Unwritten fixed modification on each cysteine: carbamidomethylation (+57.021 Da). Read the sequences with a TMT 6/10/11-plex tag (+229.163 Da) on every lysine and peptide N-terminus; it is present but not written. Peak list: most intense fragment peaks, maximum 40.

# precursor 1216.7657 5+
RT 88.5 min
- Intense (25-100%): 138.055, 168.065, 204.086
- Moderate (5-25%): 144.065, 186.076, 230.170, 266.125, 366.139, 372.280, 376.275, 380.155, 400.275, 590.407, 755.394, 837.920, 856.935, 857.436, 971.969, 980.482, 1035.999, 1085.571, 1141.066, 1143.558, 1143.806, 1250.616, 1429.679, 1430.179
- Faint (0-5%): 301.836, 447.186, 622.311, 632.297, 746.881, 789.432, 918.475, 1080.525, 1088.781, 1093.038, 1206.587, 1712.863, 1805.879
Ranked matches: no confident match
Measured neutral mass: 6078.792 Da

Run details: The sample comes from Haliotis discus hannai. The study asks why abalone movement behaviour differs between day and night. Cerebral ganglia of Haliotis discus hannai were collected at midnight (group D) and noon (group L) and compared by TMT quantitative proteomics; the labelled peptide mix was fractionated into 10 fractions, each run once. Sample conditions: run type: fraction series; material: cerebral ganglion; time of day: 00:00 (group D) and 12:00 (group L) mixed in TMT set. Enzyme used for proteolysis: trypsin. The instrument in this experiment was LTQ FT; ions were fragmented by HCD.